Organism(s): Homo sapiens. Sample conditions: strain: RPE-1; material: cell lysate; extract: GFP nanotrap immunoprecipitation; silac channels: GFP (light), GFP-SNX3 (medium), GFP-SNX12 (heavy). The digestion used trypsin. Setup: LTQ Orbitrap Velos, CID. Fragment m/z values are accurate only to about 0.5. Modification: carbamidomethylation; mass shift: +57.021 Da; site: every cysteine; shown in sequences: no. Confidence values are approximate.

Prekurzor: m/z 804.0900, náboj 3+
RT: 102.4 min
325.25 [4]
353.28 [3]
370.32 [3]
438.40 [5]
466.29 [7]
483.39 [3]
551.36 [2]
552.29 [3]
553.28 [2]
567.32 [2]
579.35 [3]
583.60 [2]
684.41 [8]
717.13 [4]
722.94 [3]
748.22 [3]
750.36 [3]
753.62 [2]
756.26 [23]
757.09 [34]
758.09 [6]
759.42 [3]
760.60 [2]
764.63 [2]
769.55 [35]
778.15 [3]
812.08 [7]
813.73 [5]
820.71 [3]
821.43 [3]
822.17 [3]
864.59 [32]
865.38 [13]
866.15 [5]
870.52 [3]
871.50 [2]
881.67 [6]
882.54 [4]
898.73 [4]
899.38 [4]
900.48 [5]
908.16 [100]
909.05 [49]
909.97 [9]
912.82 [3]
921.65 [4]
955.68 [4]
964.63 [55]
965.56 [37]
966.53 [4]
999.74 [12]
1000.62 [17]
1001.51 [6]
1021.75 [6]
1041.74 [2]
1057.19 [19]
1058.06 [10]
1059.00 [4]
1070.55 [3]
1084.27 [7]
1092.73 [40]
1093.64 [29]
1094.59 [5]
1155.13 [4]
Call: IIANALSSEPACLAEIEEDK[+4.0251]AR[+6.0201], 0.99
PTMs: a SILAC label on K20 and a heavy SILAC label on R22
Molecular formula: C95[13C]6H166[2H]4N28O37S
Bonds covered: 8 of 21
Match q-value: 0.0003
Source protein: DNA-dependent protein kinase catalytic subunit (PRKDC, P78527)
Position in protein: 3336-3357
Observed mass: 2409.248 Da
Fragment assignments:
325.25 [4] "?"
353.28 [3] "?"
370.32 [3] "?"
438.40 [5] "?"
466.29 [7] "?"
483.39 [3] "b5"
551.36 [2] "?"
552.29 [3] "?"
553.28 [2] "?"
567.32 [2] "?"
579.35 [3] "b6-NH3"
583.60 [2] "?"
684.41 [8] "?"
717.13 [4] "?"
722.94 [3] "?"
748.22 [3] "?"
750.36 [3] "?"
753.62 [2] "?"
756.26 [23] "y13²⁺"
757.09 [34] "?"
758.09 [6] "?"
759.42 [3] "?"
760.60 [2] "?"
764.63 [2] "?"
769.55 [35] "?"
778.15 [3] "?"
812.08 [7] "?"
813.73 [5] "?"
820.71 [3] "?"
821.43 [3] "?"
822.17 [3] "?"
864.59 [32] "y15²⁺"
865.38 [13] "?"
866.15 [5] "?"
870.52 [3] "y7"
871.50 [2] "?"
881.67 [6] "?"
882.54 [4] "?"
898.73 [4] "?"
899.38 [4] "?"
900.48 [5] "?"
908.16 [100] "y16²⁺"
909.05 [49] "?"
909.97 [9] "?"
912.82 [3] "?"
921.65 [4] "?"
955.68 [4] "?"
964.63 [55] "y17²⁺"
965.56 [37] "?"
966.53 [4] "?"
999.74 [12] "y8 or y18²⁺"
1000.62 [17] "?"
1001.51 [6] "?"
1021.75 [6] "?"
1041.74 [2] "?"
1057.19 [19] "y19²⁺"
1058.06 [10] "?"
1059.00 [4] "?"
1070.55 [3] "y9"
1084.27 [7] "?"
1092.73 [40] "y20²⁺"
1093.64 [29] "?"
1094.59 [5] "?"
1155.13 [4] "?"